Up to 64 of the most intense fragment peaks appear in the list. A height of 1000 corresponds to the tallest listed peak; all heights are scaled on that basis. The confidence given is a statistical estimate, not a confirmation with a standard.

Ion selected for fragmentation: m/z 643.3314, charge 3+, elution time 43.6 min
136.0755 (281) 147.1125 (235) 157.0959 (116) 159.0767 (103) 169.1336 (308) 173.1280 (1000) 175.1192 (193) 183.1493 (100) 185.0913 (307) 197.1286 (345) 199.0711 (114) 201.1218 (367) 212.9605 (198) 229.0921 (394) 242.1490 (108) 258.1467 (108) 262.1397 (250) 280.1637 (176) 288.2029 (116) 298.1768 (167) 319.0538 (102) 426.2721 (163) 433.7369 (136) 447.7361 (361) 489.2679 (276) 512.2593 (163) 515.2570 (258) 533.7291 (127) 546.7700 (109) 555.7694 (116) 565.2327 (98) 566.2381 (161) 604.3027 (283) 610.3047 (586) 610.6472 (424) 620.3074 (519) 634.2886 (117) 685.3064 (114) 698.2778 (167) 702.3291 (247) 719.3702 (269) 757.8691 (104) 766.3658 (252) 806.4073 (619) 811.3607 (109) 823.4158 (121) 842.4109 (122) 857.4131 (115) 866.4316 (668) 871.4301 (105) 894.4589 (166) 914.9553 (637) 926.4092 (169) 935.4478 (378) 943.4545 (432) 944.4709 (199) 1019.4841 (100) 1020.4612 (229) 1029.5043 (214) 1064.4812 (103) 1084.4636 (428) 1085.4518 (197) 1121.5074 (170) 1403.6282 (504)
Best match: VPSIKPNAGEESVMNLDK
Chance of being right: 0.99
Also possible: none in contention
Modifications: none
Calculated mass: 1926.9721 Da
Backbone bonds with an ion: 13 of 17
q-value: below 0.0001
Source protein: Succinate dehydrogenase [ubiquinone] flavoprotein subunit, mitochondrial (SDHA, P31039)
Position in protein: 482-499
Measured neutral mass: 1926.972 Da
Residues the ladder does not order: S3-I4, P6-A8, N15-L16
What each peak is:
- 147.1125: y1
- 169.1336: a2
- 197.1286: b2
- 262.1397: y2
- 280.1637: internal-PSI-18
- 298.1768: internal-PSI
- 426.2721: internal-PSIK
- 489.2679: y4
- 610.3047: y17^3
- 620.3074: y5
- 702.3291: y13^2
- 719.3702: y6
- 757.8691: y14-17^2
- 766.3658: y14^2
- 806.4073: y7
- 857.4131: y16-18^2
- 866.4316: y16^2
- 914.9553: y17^2
- 935.4478: y8
- 1064.4812: y9
- 1121.5074: y10
- 1403.6282: y13

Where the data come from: Species: Bos taurus. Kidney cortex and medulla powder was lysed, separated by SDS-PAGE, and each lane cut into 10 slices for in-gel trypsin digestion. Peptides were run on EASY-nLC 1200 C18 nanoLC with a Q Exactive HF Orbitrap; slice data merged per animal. Sample details: strain: German Holstein; material: kidney cortex and medulla; medium: total mixed ration, 15% crude protein. Digestion protease: trypsin. For these measurements the instrument was Q Exactive HF.